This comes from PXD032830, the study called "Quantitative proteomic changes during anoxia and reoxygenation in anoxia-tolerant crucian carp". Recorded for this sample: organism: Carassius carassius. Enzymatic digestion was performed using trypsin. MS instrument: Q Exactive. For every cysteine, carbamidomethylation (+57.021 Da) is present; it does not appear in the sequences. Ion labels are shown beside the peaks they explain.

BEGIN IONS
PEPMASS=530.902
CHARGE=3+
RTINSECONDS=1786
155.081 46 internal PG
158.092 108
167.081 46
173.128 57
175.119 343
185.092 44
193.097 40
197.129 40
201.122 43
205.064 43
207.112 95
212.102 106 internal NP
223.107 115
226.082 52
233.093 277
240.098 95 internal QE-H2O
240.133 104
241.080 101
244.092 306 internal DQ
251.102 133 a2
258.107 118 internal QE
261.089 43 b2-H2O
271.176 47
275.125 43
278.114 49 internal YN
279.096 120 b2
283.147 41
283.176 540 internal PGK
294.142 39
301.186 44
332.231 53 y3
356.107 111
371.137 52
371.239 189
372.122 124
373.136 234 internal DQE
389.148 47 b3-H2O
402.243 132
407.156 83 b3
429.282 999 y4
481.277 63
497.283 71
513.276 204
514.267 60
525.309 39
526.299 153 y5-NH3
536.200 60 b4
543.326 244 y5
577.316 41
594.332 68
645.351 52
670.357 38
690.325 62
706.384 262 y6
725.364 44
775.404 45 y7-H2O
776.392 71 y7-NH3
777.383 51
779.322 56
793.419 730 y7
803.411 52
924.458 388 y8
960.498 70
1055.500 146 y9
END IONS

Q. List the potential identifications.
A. {"YDQEMMSYNPGKK": "99%"}

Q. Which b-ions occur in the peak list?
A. b2, b3 and b4.

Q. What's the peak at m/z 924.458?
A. m/z 924.458: y8, the last 8 residues (MSYNPGKK), charge 1+.

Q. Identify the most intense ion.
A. The ion y4 accounts for m/z 429.282: the last 4 residues (PGKK), charge 1+.

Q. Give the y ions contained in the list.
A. y3, y4, y5, y6, y7, y8 and y9.